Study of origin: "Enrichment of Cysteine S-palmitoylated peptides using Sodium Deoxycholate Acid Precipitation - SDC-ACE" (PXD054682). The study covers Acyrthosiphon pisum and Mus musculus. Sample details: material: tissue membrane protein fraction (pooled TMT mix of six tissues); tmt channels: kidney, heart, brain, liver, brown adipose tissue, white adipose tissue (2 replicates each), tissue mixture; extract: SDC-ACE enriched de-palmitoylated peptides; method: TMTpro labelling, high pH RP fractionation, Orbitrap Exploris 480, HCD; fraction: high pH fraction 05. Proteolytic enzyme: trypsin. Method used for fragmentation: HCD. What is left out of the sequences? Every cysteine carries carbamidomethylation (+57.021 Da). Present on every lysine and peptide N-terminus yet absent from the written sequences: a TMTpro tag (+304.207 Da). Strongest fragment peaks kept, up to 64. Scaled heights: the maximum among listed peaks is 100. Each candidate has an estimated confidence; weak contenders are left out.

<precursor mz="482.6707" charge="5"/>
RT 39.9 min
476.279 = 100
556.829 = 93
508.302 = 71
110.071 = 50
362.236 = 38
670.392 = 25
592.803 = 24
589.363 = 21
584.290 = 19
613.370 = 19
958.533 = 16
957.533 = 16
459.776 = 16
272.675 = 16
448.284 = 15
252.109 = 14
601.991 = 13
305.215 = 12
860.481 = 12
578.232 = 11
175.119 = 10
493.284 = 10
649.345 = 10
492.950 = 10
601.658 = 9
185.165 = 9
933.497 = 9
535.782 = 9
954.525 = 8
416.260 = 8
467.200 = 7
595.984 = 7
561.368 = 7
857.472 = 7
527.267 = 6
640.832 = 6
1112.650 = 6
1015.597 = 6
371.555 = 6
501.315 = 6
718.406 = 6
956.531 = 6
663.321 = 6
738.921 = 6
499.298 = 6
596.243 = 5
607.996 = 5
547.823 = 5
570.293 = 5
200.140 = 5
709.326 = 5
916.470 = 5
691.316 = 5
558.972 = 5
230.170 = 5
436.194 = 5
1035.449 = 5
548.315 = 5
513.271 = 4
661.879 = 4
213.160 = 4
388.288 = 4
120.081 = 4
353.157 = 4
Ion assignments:
  175.12 y_1 +R
  416.26 y_4++ +HKS
  459.78 y_5++ +S
  1015.60 y_6 +P
  508.30 y_6++
  1112.65 y_7 +P
  556.83 y_7++
  371.56 y_7+++
  613.37 y_8++ +L
  670.39 y_9++ +N
  738.92 y_10++ +H
  492.95 y_10+++
  362.24 b_1 +G
  476.28 b_2 +N
  589.36 b_3 +I
  718.41 b_4 +E
  933.50 b_6 +TN
  535.78 b_7++ +H
  592.80 b_8++ +N
  649.35 b_9++ +L
  499.30 y_6-H2O++
  547.82 y_7-H2O++
  548.32 y_7-NH3++
  661.88 y_9-NH3++
  958.53 y_14-H2O++
  916.47 b_6-NH3
  527.27 b_7-NH3++
  584.29 b_8-NH3++
  640.83 b_9-NH3++
  448.28 a_2
  561.37 a_3
  252.11 internal-NH
  353.16 internal-TNH
  467.20 internal-TNHN
  110.07 imm. H
  305.22 cleaved tag
  493.28 y_10+++ iso1
Leading candidate: GNIETNHNLPPSHKSR
Est. probability: 99%
Elemental formula: C91[13C]14H171N29[15N]4O31
Protein: Isocitrate dehydrogenase [NAD] subunit gamma 1, mitochondrial (Idh3g, P70404)
Protein positions: 116-131
Precursor neutral mass: 2408.317 Da